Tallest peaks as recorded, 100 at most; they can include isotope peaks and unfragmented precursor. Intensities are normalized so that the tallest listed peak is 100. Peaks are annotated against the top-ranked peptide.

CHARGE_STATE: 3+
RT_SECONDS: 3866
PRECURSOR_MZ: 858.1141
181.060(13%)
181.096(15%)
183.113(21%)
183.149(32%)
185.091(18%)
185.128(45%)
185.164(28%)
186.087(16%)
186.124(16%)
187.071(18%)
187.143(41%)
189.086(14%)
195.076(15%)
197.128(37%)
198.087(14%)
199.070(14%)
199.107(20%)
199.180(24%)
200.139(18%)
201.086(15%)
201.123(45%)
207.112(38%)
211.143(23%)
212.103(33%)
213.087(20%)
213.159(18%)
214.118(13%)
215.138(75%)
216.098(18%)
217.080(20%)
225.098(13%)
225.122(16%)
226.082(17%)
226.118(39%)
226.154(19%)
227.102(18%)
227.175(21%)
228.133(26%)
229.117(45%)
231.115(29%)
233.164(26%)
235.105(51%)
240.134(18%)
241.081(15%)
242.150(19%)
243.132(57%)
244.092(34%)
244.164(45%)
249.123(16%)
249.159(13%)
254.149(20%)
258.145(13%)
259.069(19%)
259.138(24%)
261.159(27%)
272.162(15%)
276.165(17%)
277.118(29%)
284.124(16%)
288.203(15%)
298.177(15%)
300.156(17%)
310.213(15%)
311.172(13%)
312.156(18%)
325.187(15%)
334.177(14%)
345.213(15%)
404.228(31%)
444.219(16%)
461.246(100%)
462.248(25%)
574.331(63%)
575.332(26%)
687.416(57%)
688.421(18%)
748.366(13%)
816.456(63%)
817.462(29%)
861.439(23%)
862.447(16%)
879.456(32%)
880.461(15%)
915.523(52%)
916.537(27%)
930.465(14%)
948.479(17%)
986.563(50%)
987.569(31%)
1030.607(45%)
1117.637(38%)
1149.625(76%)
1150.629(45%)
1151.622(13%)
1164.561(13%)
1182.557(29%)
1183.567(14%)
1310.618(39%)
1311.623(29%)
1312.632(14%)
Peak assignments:
  276.17 y2
  404.23 y4
  461.25 y5
  574.33 y6
  687.42 y7
  816.46 y8
  915.52 y9
  986.56 y10
  1149.63 y11
  243.13 b2
  879.46 b8
  1182.56 b11
  1310.62 b12
  259.14 y2-NH3
  444.22 y5-NH3
  225.12 b2-H2O
  748.37 b7-H2O
  861.44 b8-H2O
  948.48 b9-H2O
  1164.56 b11-H2O
  215.14 a2
  186.09 internal GGA
  228.13 internal IGG
  240.13 internal SGL-H2O
  258.15 internal SGL
  300.16 internal AVE
  334.18 internal YAV
  462.25 y5 isotope
  575.33 y6 isotope
  688.42 y7 isotope
  817.46 y8 isotope
  862.45 b8-H2O isotope
  880.46 b8 isotope
  987.57 y10 isotope
  1150.63 y11 isotope
  1183.57 b11 isotope
  1311.62 b12 isotope
  1312.63 b12 2nd isotope
Assignment: ELLEHSGLSTDQIYAVELIGGATR - confident
Molecular formula: C112H182N30O39
Theoretical neutral mass: 2571.3180 Da
Precursor mass error: +0.9 ppm
Explained intensity: 46%
Precursor neutral mass: 2571.320 Da
Order taken from the database: E1-L2, L3-L8, S9-D11, G21-A22, T23-R24

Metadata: Proteins were digested with trypsin. Fragmentation was done with HCD.